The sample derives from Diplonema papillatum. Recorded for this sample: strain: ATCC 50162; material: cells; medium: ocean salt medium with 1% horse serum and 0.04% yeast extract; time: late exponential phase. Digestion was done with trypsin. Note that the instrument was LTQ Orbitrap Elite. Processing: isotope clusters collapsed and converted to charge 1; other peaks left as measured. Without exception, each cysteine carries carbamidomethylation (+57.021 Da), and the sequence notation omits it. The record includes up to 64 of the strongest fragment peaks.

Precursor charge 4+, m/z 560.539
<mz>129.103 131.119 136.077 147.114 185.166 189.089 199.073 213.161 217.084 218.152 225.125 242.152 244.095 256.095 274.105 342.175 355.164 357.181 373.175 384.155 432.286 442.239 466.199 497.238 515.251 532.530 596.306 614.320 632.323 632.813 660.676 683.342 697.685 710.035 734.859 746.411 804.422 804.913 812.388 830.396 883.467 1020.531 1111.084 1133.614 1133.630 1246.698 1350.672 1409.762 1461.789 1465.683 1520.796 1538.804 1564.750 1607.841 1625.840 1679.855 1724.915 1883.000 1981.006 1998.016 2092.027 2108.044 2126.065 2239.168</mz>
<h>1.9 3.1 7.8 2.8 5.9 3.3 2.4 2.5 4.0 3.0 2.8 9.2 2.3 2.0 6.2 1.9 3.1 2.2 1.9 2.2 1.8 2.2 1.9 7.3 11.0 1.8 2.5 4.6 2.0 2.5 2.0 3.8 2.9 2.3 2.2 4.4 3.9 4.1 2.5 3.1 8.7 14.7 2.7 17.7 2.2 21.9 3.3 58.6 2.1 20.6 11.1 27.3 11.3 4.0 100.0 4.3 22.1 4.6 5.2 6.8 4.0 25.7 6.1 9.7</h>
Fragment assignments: 147.114: y1 +K | 218.152: y2 +A | 432.286: y4 +TL | 746.411: y7 +NAE | 883.467: y8 +H | 442.239: y8++ | 1020.531: y9 +H | 1133.614: y10 +I | 1246.698: y11 +L | 1409.762: y12 +Y | 1538.804: y13 +E | 1625.840: y14 +S | 1724.915: y15 +V | 1883.000: y17 +GT | 1998.016: y18 +N(+0.98) | 2126.065: y19 +Q | 242.152: b2 +IQ | 357.181: b3 +N(+0.98) | 515.251: b5 +GT | 614.320: b6 +V | 830.396: b8 +SE | 129.103: y1-H2O | 1520.796: y13-H2O | 1607.841: y14-H2O | 804.422: y14-H2O++ | 804.913: y14-NH3++ | 2108.044: y19-H2O | 225.125: b2-NH3 | 497.238: b5-H2O | 596.306: b6-H2O | 683.342: b7-H2O | 812.388: b8-H2O | 2239.168: precursor | 189.089: SE-CO internal | 199.073: SE-H2O internal | 217.084: SE internal | 244.095: QN(+0.98) internal | 256.095: N(+0.98)GT-H2O internal | 274.105: N(+0.98)GT internal | 373.175: N(+0.98)GTV internal | 136.077: Imm-Y
Hits: {"IQN(+0.98)GTVSEYLIHHNAETLAK": "98%"}
PTMs: deamidation on N3 | Monoisotopic mass: 2238.1281 Da | Matched intensity: 83% | Bond coverage: 15 of 19 | Source protein: Fructose-bisphosphate aldolase (ald, E0D6T1) | Location: 164-183 | Measured neutral mass: 2238.127 Da | Stretches of unproven order: G4-T5, N14-E16, T17-L18